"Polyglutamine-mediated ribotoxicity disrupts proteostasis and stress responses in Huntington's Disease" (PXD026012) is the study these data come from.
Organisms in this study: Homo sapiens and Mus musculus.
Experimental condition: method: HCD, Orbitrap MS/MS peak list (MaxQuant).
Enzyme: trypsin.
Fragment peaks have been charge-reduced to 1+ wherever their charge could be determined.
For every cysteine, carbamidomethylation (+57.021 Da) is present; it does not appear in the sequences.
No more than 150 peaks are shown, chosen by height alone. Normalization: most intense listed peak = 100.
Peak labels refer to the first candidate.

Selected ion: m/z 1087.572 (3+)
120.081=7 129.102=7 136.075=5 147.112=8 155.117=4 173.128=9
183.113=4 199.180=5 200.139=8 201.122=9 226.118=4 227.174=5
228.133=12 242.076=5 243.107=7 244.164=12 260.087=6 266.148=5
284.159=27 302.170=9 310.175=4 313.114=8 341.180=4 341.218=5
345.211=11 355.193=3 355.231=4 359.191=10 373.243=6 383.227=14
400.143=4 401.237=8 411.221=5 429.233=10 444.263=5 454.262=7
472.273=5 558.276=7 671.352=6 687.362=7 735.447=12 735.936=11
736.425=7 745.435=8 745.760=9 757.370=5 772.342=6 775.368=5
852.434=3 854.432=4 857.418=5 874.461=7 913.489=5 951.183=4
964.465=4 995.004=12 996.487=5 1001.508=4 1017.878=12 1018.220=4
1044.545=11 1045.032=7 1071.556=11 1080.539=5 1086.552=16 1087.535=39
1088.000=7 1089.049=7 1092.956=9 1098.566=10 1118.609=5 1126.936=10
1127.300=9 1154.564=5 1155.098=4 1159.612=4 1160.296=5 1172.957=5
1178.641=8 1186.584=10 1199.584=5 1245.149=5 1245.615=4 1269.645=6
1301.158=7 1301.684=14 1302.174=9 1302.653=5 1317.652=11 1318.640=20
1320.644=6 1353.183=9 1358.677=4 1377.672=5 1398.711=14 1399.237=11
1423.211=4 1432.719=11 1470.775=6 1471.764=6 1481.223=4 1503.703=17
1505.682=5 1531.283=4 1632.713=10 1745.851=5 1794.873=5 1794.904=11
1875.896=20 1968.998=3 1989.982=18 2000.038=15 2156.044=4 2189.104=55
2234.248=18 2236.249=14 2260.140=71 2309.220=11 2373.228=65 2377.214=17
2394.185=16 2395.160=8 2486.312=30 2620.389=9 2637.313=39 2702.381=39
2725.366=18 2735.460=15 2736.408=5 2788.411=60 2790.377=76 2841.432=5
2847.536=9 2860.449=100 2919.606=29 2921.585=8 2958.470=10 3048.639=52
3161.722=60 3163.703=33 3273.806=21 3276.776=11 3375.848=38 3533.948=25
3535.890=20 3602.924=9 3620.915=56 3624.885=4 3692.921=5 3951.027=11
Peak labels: y1 +K at 147.112 | y12++ at 687.362 | y13 +P at 1470.775 | y16 +EEM[Oxidation] at 1875.896 | y17++ +L at 995.004 | y18++ +V at 1044.545 | y19 +T at 2189.104 | y20 +A at 2260.140 | y21 +L at 2373.228 | y22 +I at 2486.312 | y23++ +D at 1301.158 | y24 +T at 2702.381 | y26 +AS at 2860.449 | b2 +LS at 201.122 | b3 +T at 302.170 | b4 +V at 401.237 | b5 +A at 472.273 | y1-H2O at 129.102 | y2-H2O at 200.139 | y21-CH4SO at 2309.220 | b2-H2O at 183.113 | b3-H2O at 284.159 | b4-H2O at 383.227 | b5-H2O at 454.262 | b8-H2O at 757.370 | a2 at 173.128 | a4 at 373.243 | internal-STVA at 359.191 | imm(F) at 120.081
Likeliest peptide: LSTVASTDILATVLEEM[Oxidation]PPFPERESSILAK
Estimated confidence: very strong, 99%
Modified residues: oxidation on M17
Backbone bonds with an ion: 16 of 29
Neutral mass: 3259.694 Da